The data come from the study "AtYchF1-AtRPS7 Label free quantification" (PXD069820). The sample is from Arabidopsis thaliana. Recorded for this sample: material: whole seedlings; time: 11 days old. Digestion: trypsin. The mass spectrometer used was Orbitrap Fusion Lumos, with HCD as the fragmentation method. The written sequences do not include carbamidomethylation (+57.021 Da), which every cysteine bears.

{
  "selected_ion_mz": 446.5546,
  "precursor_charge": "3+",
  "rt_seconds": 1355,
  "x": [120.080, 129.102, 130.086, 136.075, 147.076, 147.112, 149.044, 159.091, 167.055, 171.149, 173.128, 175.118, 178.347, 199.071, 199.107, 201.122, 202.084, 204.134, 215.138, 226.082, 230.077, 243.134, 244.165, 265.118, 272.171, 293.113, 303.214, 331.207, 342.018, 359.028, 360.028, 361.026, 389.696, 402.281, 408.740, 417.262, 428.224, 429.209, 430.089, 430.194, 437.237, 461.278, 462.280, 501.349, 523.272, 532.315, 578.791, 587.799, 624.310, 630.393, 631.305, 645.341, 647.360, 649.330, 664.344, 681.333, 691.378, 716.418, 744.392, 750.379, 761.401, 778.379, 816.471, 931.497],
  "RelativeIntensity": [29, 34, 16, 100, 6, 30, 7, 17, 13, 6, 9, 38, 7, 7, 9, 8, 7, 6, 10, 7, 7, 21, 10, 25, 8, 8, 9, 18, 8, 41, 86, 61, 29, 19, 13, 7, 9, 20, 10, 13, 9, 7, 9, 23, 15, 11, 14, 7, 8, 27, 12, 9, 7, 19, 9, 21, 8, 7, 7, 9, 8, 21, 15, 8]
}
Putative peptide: YENDWEVVKR
How sure: 0.99
Modified residues: none
Monoisotopic mass: 1336.6412 Da
Share of listed intensity explained: 31%
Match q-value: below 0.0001
Protein: 2,3-bisphosphoglycerate-independent phosphoglycerate mutase 1 (PGM1, O04499)
Precursor neutral mass: 1336.642 Da
Ions assigned:
- 136.075: immonium Y
- 159.091: immonium W
- 175.118: y1
- 265.118: a2
- 293.113: b2
- 303.214: y2
- 402.281: y3
- 408.740: y6 2+
- 501.349: y4
- 523.272: y8 2+
- 578.791: y9-H2O 2+
- 587.799: y9 2+
- 630.393: y5
- 816.471: y6
- 931.497: y7